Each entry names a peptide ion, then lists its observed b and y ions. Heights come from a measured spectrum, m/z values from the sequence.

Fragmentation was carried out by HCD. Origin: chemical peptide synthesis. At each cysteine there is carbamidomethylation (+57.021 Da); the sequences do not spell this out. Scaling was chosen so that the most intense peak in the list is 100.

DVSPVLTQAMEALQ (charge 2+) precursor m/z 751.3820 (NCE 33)
-----
- (1242.604,4) b12
- (1171.566,3) b11
- (1042.524,3) b10
- (911.483,9) b9
- (840.446,4) b8
- (790.376,2) y7
- (712.388,4) b7
- (662.318,2) y6
- (611.340,9) b6
- (498.256,8) b5
- (399.187,5) b4
- (331.198,5) y3
- (302.135,13) b3
- (260.160,34) y2
- (215.103,17) b2
- (147.076,100) y1
-----

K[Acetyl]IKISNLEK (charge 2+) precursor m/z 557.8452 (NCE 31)
-----
- (968.578,25) b8
- (944.578,17) y8
- (839.535,26) b7
- (831.493,100) y7
- (726.451,36) b6
- (703.398,41) y6
- (612.408,5) b5
- (590.314,26) y5
- (525.376,14) b4
- (503.282,7) y4
- (472.792,5) y8(2+)
- (420.271,2) b7(2+)
- (416.250,9) y7(2+)
- (412.292,7) b3
- (389.239,6) y3
- (363.729,6) b6(2+)
- (284.197,28) b2
- (276.155,23) y2
- (147.113,45) y1
-----

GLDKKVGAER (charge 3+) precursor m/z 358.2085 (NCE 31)
-----
- (659.383,47) y6
- (542.330,3) b5
- (531.289,74) y5
- (508.298,2) y9(2+)
- (451.756,41) y8(2+)
- (432.220,100) y4
- (394.243,33) y7(2+)
- (375.199,9) y3
- (330.195,15) y6(2+)
- (321.203,2) b6(2+)
- (304.162,7) y2
- (286.140,3) b3
- (266.148,1) y5(2+)
- (175.119,37) y1
- (171.113,16) b2
-----

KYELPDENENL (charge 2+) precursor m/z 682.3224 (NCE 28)
-----
- (1232.543,8) b10
- (1118.500,29) b9
- (989.457,16) b8
- (943.437,6) y8
- (875.415,18) b7
- (830.353,32) y7
- (746.372,12) b6
- (631.345,4) b5
- (618.273,1) y5
- (616.775,3) b10(2+)
- (559.754,17) b9(2+)
- (534.292,100) b4
- (495.232,3) b8(2+)
- (489.230,2) y4
- (438.211,1) b7(2+)
- (421.208,22) b3
- (375.187,3) y3
- (292.166,8) b2
- (246.145,31) y2
- (132.102,11) y1
-----

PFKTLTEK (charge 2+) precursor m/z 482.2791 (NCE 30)
-----
- (866.498,74) y7
- (817.445,8) b7
- (719.430,100) y6
- (688.403,5) b6
- (591.335,53) y5
- (587.355,3) b5
- (490.287,12) y4
- (474.271,11) b4
- (433.753,21) y7(2+)
- (409.226,2) b7(2+)
- (377.203,17) y3
- (373.223,9) b3
- (360.219,5) y6(2+)
- (245.128,31) b2
- (147.113,29) y1
-----